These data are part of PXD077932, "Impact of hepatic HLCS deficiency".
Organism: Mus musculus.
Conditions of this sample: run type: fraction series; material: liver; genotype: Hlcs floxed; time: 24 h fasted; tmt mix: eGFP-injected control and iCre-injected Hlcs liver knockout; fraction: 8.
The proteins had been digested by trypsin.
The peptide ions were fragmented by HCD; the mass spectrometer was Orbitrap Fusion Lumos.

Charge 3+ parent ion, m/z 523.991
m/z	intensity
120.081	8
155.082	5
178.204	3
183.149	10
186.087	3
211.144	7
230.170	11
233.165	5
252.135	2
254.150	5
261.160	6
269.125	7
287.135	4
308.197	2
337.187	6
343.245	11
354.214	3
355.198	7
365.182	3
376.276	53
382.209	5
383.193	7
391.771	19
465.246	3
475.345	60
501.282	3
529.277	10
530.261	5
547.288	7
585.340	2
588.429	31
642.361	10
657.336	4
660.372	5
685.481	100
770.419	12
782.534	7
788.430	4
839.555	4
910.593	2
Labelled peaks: y1 = 376.276 | y2 = 475.345 | y3 = 588.429 | y4 = 685.481 | y4(2+) = 343.245 | y5 = 782.534 | y5(2+) = 391.771 | y6 = 839.555 | y7 = 910.593 | b2 = 186.087 | b3 = 287.135 | b5 = 547.288 | b6 = 660.372 | b8 = 788.430 | b3-H2O = 269.125 | b4-H2O = 382.209 | b4-NH3 = 383.193 | b5-H2O = 529.277 | b5-NH3 = 530.261 | b6-H2O = 642.361 | b8-H2O = 770.419 | internal-GP = 155.082 | internal-PL-CO = 183.149 | internal-PL = 211.144 | internal-IF-CO = 233.165 | internal-GPP = 252.135 | internal-IF = 261.160 | internal-PPL = 308.197 | imm F = 120.081 | tag ion = 230.170
Plausible peptides:
1. QGTIFLAGPPLVK[+229.1629] (confident, 99%)
Molecular formula: C72[13C]4H125N16[15N]O18
Calculated monoisotopic mass: 1568.9493 Da
Explained intensity: 92%
Bonds covered: 10 of 12
Measured neutral mass: 1568.951 Da